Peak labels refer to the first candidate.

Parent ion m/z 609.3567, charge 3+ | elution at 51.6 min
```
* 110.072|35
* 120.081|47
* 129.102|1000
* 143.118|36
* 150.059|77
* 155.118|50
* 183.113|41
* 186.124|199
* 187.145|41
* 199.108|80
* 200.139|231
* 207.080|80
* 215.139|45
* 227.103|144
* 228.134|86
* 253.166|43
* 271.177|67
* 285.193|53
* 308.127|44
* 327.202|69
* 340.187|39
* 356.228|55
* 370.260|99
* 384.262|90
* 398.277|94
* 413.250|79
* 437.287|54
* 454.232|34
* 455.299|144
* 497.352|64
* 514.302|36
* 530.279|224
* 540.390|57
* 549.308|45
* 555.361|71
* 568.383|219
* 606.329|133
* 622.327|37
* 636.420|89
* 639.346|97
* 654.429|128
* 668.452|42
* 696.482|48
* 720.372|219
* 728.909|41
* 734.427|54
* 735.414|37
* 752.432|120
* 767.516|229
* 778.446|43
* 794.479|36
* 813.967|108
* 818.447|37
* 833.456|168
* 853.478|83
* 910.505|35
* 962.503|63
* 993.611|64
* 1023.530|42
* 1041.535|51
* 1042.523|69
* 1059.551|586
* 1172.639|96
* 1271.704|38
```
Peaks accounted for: 150.059 = y1 +M | 207.080 = y2 +G | 308.127 = y3 +T | 549.308 = y5 +KL | 606.329 = y6 +G | 720.372 = y7 +N | 833.456 = y8 +L | 962.503 = y9 +E | 1059.551 = y10 +P | 530.279 = y10(2+) | 1172.639 = y11 +I | 1271.704 = y12 +V | 728.909 = y14(2+) +GK | 778.446 = y15(2+) +V | 813.967 = y16(2+) +A | 200.139 = b2 +AK | 271.177 = b3 +A | 555.361 = b6 +VGK | 654.429 = b7 +V | 767.516 = b8 +I | 384.262 = b8(2+) | 993.611 = b10 +PE | 1041.535 = y10-18 | 1042.523 = y10-17 | 183.113 = b2-17 | 253.166 = b3-18 | 636.420 = b7-18 | 186.124 = internal-GK | 187.145 = internal-LT-28 | 199.108 = internal-PE-28 | 215.139 = internal-LT | 227.103 = internal-PE | 228.134 = internal-LN | 285.193 = internal-VGK | 340.187 = internal-IPE | 356.228 = internal-KAVG | 398.277 = internal-GKVI | 413.250 = internal-LNGK | 454.232 = internal-PELN | 639.346 = internal-PELNGK
Proposed sequence: AKAVGKVIPELNGKLTGM
Est. probability: 0.50
Lower-ranked matches: AKAVGKVLPELNGKLTGM (0.50)

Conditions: Organisms in this study: Escherichia coli and Homo sapiens. Sample conditions: strain: A549; material: cells. A protease was not used on the sample before the peptides were measured. The peptide ions were fragmented by HCD; the mass spectrometer was Orbitrap Exploris 480.